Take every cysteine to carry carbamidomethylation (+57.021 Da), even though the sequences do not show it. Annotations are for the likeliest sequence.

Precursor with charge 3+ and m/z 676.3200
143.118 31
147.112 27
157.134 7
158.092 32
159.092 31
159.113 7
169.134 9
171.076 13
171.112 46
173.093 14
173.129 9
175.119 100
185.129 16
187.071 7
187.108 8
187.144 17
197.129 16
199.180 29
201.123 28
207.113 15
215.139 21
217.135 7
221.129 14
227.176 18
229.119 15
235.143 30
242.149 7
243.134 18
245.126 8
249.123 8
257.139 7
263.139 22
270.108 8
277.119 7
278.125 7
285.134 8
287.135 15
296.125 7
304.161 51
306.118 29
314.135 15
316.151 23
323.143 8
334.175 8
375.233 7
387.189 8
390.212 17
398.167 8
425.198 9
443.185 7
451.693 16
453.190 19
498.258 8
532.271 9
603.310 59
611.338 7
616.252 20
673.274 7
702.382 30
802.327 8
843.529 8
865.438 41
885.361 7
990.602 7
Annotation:
y1: 175.119
y2: 304.161
y4: 532.271
y5: 603.310
y6: 702.382
y7: 865.438
b2: 187.071
y1-NH3: 158.092
y2-NH3: 287.135
b3-H2O: 306.118
b4-H2O: 453.190
b5-H2O: 616.252
b6-H2O: 673.274
int. AAV: 242.149
int. AVY: 334.175
Top hit: Q(+0.98)GHFYGETAAVYVAVEER
Estimated probability: 0.85
Modified residues: deamidation on Q1; Molecular formula: C91H131N23O30; Error: -2.5 ppm; Matched intensity: 39%; Cleavages seen: 7 of 17; Protein: Polymeric immunoglobulin receptor (PIGR, P01833); Protein positions: 548-565; Taxon: Homo sapiens; Neutral mass: 2025.938 Da

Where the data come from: organism=Homo sapiens. Proteins were digested with trypsin. Fragmentation type: HCD.